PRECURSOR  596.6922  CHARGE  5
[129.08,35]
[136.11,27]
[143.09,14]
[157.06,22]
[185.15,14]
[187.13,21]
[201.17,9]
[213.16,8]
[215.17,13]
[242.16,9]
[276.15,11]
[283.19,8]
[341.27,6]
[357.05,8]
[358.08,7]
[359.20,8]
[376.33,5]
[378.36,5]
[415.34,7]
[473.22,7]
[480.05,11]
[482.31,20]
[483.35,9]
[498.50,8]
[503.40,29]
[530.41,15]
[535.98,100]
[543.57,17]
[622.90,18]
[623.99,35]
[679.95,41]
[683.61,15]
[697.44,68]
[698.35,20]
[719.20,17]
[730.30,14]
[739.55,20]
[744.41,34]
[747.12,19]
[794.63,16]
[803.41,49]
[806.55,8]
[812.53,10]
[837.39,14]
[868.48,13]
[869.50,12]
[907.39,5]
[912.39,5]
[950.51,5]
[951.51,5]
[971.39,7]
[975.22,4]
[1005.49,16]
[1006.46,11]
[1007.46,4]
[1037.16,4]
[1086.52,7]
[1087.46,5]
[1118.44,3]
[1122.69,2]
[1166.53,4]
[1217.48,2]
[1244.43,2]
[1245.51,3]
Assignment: VRHFSQSEDTGNEVFGALHEEQPLPR - near certain
Calculated monoisotopic mass: 2978.4271 Da; Error: -0.8 ppm; From protein: Ral GTPase-activating protein subunit alpha-1 (Ralgapa1, Q6GYP7); Measured neutral mass: 2978.425 Da; Residues whose order the peaks leave open: V1-R2, H3-Q6, S7-E8, T10-G11, G16-A17, E21-Q22, P23-R26
Assignments: 482.31 [y4] | 739.55 [y6 +EQ] | 868.48 [y7 +E] | 1005.49 [y8 +H] | 503.40 [y8^2] | 1118.44 [y9 +L] | 623.99 [y11^2 +GA] | 697.44 [y12^2 +F] | 747.12 [y13^2 +V] | 498.50 [y13^3] | 129.08 [b2^2 +VR] | 378.36 [b6^2] | 971.39 [b8 +SE] | 1086.52 [b9 +D] | 1244.43 [b11 +TG] | 622.90 [b11^2] | 679.95 [b12^2 +N] | 744.41 [b13^2 +E] | 157.06 [y1-H2O] | 376.33 [b3-NH3] | 483.35 [y4+i] | 1006.46 [y8+i] | 1087.46 [b9+i]

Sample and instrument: Taxonomy: Mus musculus. Sample conditions: strain: Swiss; material: brain synaptic membrane fraction; time: postnatal day 15; extract: co-immunoprecipitation, on-bead tryptic digest. The proteins were cleaved with trypsin. MS/MS on Orbitrap Fusion, fragmentation by HCD. The fragment scans are low resolution (about ±0.5 m/z).